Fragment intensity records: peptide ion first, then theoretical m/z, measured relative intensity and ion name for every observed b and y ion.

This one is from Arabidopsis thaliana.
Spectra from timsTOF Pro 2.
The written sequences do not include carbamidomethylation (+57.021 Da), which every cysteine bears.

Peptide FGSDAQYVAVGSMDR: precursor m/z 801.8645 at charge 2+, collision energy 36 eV
	(421.186, 100) [y3]
	(478.193, 27) [b5]
	(565.240, 34) [y5]
	(606.252, 44) [b6]
	(735.345, 35) [y7]
	(834.414, 15) [y8]
	(868.384, 10) [b8]
	(997.477, 31) [y9]
	(1038.489, 39) [b10]
	(1095.510, 18) [b11]
	(1125.536, 33) [y10]
	(1196.573, 46) [y11]

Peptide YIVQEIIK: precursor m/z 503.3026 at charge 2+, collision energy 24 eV
	(277.155, 59) [b2]
	(502.324, 49) [y4]
	(630.382, 41) [y5]
	(633.324, 44) [b5]
	(729.451, 100) [y6]
	(746.408, 32) [b6]
	(842.535, 39) [y7]

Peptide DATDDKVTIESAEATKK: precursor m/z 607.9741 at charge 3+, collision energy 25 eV
	(288.119, 65) [b3]
	(324.190, 100) [y6^2]
	(447.293, 49) [y4]
	(647.372, 60) [y6]
	(734.404, 35) [y7]
	(745.336, 52) [b7]
	(767.902, 81) [y14^2]
	(818.425, 57) [y15^2]
	(846.384, 29) [b8]
	(863.447, 49) [y8]
	(959.468, 25) [b9]
	(1088.511, 32) [b10]

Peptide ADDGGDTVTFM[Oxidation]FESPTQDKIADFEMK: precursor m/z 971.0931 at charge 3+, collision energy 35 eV
	(531.168, 58) [b6]
	(554.264, 58) [y4]
	(612.800, 28) [y10^2]
	(632.216, 91) [b7]
	(669.291, 83) [y5]
	(711.850, 64) [y12^2]
	(731.284, 32) [b8]
	(740.328, 70) [y6]
	(755.366, 40) [y13^2]
	(819.888, 46) [y14^2]
	(832.332, 19) [b9]
	(853.412, 38) [y7]
	(893.422, 49) [y15^2]
	(966.940, 40) [y16^2]
	(1040.474, 63) [y17^2]
	(1090.998, 38) [y18^2]
	(1126.436, 37) [b11]
	(1140.532, 70) [y19^2]
	(1191.056, 39) [y20^2]
	(1273.504, 35) [b12]
	(1277.080, 100) [y22^2]
	(1305.591, 71) [y23^2]
	(1402.547, 24) [b13]
	(1489.579, 62) [b14]

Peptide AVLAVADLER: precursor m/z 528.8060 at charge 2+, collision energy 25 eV
	(284.197, 8) [b3]
	(355.234, 13) [b4]
	(417.246, 59) [y3]
	(532.273, 26) [y4]
	(603.310, 47) [y5]
	(702.378, 57) [y6]
	(773.415, 100) [y7]
	(886.499, 34) [y8]

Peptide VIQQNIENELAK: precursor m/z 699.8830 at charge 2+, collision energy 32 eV
	(574.320, 83) [y5]
	(583.320, 79) [b5]
	(703.362, 69) [y6]
	(816.446, 100) [y7]
	(825.446, 50) [b7]
	(930.489, 48) [y8]
	(1058.548, 58) [y9]
	(1181.616, 82) [b10]
	(1186.606, 41) [y10]
	(1252.653, 38) [b11]

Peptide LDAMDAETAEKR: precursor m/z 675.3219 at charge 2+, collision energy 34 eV
	(300.155, 97) [b3]
	(604.341, 100) [y5]
	(733.384, 71) [y6]
	(804.421, 69) [y7]
	(847.350, 8) [b8]
	(919.448, 92) [y8]
	(1121.526, 65) [y10]

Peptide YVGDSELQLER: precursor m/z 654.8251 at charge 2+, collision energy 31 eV
	(263.139, 63) [b2]
	(304.162, 22) [y2]
	(417.246, 17) [y3]
	(522.219, 53) [b5]
	(545.304, 52) [y4]
	(651.262, 35) [b6]
	(658.388, 29) [y5]
	(787.431, 29) [y6]
	(874.463, 51) [y7]
	(989.490, 66) [y8]
	(1046.511, 100) [y9]
	(1134.531, 37) [b10]
	(1145.580, 18) [y10]

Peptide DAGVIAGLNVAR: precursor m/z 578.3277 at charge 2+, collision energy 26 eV
	(244.093, 85) [b3]
	(343.161, 59) [b4]
	(459.267, 100) [y4]
	(629.373, 72) [y6]
	(700.410, 76) [y7]
	(813.494, 80) [y8]
	(969.584, 39) [y10]

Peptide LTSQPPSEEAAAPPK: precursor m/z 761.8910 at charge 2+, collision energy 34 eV
	(341.218, 100) [y3]
	(430.230, 72) [b4]
	(554.330, 84) [y6]
	(683.372, 95) [y7]
	(812.415, 91) [y8]
	(996.500, 27) [y10]
	(1040.490, 66) [b10]
	(1093.552, 58) [y11]
	(1111.527, 43) [b11]
	(1221.611, 69) [y12]

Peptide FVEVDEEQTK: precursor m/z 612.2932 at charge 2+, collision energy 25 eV
	(247.144, 11) [b2]
	(376.187, 7) [b3]
	(376.219, 16) [y3]
	(475.255, 33) [b4]
	(634.304, 26) [y5]
	(749.331, 20) [y6]
	(848.367, 20) [b7]
	(848.400, 34) [y7]
	(977.442, 100) [y8]
	(1076.511, 12) [y9]

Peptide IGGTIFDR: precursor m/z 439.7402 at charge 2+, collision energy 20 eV
	(329.182, 53) [b4]
	(437.214, 68) [y3]
	(651.346, 47) [y5]
	(708.367, 55) [y6]
	(765.389, 100) [y7]